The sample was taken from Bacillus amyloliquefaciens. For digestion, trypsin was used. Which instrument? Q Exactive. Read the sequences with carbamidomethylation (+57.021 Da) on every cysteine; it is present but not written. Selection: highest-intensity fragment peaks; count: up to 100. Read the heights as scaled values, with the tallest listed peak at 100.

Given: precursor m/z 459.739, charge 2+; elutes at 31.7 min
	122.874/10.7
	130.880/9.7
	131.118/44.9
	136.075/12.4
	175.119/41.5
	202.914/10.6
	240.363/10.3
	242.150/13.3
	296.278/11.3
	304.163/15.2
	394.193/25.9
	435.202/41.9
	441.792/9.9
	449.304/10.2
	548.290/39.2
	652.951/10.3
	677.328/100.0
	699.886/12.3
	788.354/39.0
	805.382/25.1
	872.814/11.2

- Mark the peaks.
  175.12,y1+ +R
304.16,y2+ +E
435.20,y3+ +M
548.29,y4+ +L
677.33,y5+ +E
805.38,y6+ +Q
242.15,b2+ +IQ
788.35,y6-NH3+
394.19,y6-H2O++

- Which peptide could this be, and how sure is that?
  IQELMER (confidence 0.99)